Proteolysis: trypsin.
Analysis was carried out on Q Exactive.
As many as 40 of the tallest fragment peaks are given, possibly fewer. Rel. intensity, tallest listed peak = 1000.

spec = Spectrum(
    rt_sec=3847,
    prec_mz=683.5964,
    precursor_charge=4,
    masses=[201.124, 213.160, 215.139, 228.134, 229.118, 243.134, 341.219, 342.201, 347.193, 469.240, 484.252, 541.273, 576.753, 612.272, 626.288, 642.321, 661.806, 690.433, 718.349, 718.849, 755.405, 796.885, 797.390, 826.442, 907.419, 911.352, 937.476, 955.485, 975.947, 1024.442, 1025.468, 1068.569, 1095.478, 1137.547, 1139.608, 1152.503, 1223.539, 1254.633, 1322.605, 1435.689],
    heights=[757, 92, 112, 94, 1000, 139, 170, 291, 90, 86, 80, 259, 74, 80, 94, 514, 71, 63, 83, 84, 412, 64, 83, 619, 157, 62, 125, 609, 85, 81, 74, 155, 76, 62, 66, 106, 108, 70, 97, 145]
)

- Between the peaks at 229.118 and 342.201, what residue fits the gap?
  Measured gap 113.083 versus residue mass 113.084: a match to leucine or isoleucine (L/I).

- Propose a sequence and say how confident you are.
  {"VELVQIVHPDESMDALEALTGHAEK": "secure"}

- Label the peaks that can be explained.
  201.124 = a2 | 213.160 = internal-LV | 215.139 = internal-LT | 228.134 = internal-VQ | 229.118 = b2 | 243.134 = internal-EL | 341.219 = internal-LVQ | 342.201 = b3 | 347.193 = y3 | 469.240 = y9-H2O²⁺ | 484.252 = y4 | 541.273 = y5 | 642.321 = y6 | 755.405 = y7 | 796.885 = b14²⁺ | 797.390 = y22³⁺ | 826.442 = y8 | 907.419 = y17²⁺ | 937.476 = y9-H2O | 955.485 = y9 | 975.947 = y18²⁺ | 1068.569 = y10 | 1137.547 = y21-NH3²⁺ | 1139.608 = y11 | 1254.633 = y12